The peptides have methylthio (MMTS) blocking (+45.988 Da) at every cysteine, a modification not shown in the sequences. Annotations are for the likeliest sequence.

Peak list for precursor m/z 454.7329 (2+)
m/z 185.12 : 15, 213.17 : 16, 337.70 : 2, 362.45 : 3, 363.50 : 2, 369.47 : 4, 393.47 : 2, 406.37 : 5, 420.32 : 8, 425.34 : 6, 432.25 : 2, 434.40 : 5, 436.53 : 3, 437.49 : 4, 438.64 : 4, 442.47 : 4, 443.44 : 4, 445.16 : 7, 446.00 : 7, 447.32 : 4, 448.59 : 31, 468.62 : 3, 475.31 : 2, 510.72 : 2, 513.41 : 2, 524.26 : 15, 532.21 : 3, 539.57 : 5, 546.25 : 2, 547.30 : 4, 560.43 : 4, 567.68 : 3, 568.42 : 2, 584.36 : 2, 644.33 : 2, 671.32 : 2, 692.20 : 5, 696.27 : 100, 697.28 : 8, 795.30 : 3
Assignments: 547.30 -> y(5); 696.27 -> y(6); 795.30 -> y(7); 213.17 -> b(2); 475.31 -> b(4); 546.25 -> b(5); 185.12 -> a(2); 697.28 -> y(6) isotope
Putative IDs: {"LVCLASEK": 0.99}
Mass error: +0.6 ppm | Explained intensity: 49% | Source protein: SH3 domain-containing protein (BEMITA_LOCUS3371, A0A9P0CBB6) | Observed mass: 907.451 Da

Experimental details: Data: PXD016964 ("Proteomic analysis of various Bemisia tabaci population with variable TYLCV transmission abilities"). Biological source: Bemisia tabaci. Whole-body proteomes of nine laboratory-reared whitefly populations from two cryptic species (MEAM1 and MED) differing in their ability to transmit Tomato yellow leaf curl virus were compared. The aim was to find insect and bacterial symbiont proteins associated with efficient virus transmission, with three biological and three technical replicates per population. Sample conditions: material: whole adult insects; medium: cotton seedlings. The proteins underwent trypsin digestion. Instrument | LTQ Orbitrap Velos. MS2 resolution: low (0.5 m/z tolerance).